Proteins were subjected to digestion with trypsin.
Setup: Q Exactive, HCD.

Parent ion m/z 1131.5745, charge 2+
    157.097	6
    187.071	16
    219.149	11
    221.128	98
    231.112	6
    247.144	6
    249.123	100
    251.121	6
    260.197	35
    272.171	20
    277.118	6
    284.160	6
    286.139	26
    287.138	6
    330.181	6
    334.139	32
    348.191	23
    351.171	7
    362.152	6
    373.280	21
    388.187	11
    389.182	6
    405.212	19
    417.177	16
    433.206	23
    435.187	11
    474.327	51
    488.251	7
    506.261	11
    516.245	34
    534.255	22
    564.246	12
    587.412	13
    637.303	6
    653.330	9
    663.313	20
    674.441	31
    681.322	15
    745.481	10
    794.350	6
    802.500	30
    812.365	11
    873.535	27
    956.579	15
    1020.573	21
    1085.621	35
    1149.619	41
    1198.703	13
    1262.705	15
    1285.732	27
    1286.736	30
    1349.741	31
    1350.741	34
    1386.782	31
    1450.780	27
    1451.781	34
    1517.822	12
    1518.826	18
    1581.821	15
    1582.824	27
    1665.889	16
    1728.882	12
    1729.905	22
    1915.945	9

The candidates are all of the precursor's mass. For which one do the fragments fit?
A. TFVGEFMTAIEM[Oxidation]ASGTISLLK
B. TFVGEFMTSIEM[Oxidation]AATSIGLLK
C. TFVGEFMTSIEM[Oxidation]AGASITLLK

C, peptide TFVGEFMTSIEM[Oxidation]AGASITLLK.

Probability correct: 0.99
Assignments: {"260.197": "y2", "373.280": "y3", "474.327": "y4", "587.412": "y5", "674.441": "y6", "745.481": "y7", "802.500": "y8", "873.535": "y9", "1020.573": "y10", "1149.619": "y11", "1262.705": "y12", "1349.741": "y13", "1450.780": "y14", "1581.821": "y15", "1728.882": "y16", "249.123": "b2", "348.191": "b3", "405.212": "b4", "534.255": "b5", "681.322": "b6", "812.365": "b7", "956.579": "y10-CH4SO", "1085.621": "y11-CH4SO", "1198.703": "y12-CH4SO", "1285.732": "y13-CH4SO", "1386.782": "y14-CH4SO", "1517.822": "y15-CH4SO", "231.112": "b2-H2O", "330.181": "b3-H2O", "516.245": "b5-H2O", "663.313": "b6-H2O", "794.350": "b7-H2O", "221.128": "a2", "506.261": "a5", "653.330": "a6", "157.097": "int(VG)", "187.071": "int(GE)", "219.149": "int(FV-CO)", "247.144": "int(FV)", "277.118": "int(EF)", "286.139": "int(VGE)", "334.139": "int(GEF)", "433.206": "int(FVGE)", "1286.736": "y13-CH4SO 13C", "1350.741": "y13 13C", "1451.781": "y14 13C", "1518.826": "y15-CH4SO 13C", "1582.824": "y15 13C"}